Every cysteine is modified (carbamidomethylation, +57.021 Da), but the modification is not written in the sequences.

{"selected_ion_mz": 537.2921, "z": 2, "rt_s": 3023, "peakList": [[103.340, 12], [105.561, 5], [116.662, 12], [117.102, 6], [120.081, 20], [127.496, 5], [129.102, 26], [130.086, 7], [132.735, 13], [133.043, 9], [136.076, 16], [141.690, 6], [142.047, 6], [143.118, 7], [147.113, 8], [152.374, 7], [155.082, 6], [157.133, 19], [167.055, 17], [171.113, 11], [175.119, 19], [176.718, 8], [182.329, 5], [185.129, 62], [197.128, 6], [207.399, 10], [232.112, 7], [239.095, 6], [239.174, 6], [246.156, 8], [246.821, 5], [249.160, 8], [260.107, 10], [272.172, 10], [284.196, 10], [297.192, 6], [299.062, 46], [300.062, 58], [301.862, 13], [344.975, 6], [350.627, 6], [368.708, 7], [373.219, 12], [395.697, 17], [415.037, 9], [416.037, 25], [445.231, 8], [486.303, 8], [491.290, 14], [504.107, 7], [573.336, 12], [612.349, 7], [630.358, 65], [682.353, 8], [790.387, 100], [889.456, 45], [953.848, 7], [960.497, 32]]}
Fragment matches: 175.12 [y_1], 272.17 [y_2], 373.22 [y_3], 486.30 [y_4], 573.34 [y_5], 630.36 [y_6], 790.39 [y_7], 395.70 [y_7²⁺], 889.46 [y_8], 445.23 [y_8²⁺], 960.50 [y_9], 185.13 [b_2], 284.20 [b_3], 612.35 [y_6-H2O], 157.13 [a_2], 143.12 [internal AV-CO], 171.11 [internal AV], 232.11 [internal VC-CO], 260.11 [internal VC], 133.04 [Imm-C(cam)]
Peptide: IAVCGSLTPR (confidence 0.99)
PTMs: only the fixed ones; Backbone bonds with an ion: 9 of 9; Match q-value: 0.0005; Source protein: Latent-transforming growth factor beta-binding protein 1 (LTBP1, A0A2B4RVW0); Species: Stylophora pistillata; Observed mass: 1072.570 Da; Order not shown by the fragments: none

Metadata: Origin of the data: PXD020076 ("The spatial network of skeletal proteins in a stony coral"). The sample was prepared from Stylophora pistillata. Sample conditions: material: skeleton (cleaned skeletal powder); treatment: BS3 cross-linking; extract: EDTA-soluble skeletal organic matrix. Proteins were cut into peptides with trypsin. Mass spectrometer used: Q Exactive HF.